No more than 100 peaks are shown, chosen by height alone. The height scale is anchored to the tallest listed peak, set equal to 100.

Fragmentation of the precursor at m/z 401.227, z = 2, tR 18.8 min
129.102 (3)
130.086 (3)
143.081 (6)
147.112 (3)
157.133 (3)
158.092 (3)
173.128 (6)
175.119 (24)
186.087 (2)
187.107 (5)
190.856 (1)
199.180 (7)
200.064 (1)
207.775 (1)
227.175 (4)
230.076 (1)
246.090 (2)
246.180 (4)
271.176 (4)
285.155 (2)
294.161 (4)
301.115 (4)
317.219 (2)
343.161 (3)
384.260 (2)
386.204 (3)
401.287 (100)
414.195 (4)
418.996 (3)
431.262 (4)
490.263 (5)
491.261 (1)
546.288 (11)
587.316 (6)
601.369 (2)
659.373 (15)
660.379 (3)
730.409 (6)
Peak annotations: y6 at 659.373 | y5 at 546.288 | b2 at 143.081 | y7 at 730.409 | y4 at 431.262 | int. DNA at 301.115 | int. ALDN at 414.195 | y2 at 246.180 | y6+i at 660.379 | y1 at 147.112 | y1-NH3 at 130.086 | y1-H2O at 129.102 | int. LDN at 343.161 | y3 at 317.219 | int. NAV at 285.155
What it could be:
1) AALDNAVK, 99%
Molecular formula: C34H60N10O12
Observed mass: 800.439 Da

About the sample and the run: The digest was prepared with trypsin. Instrument: Q Exactive HF, HCD.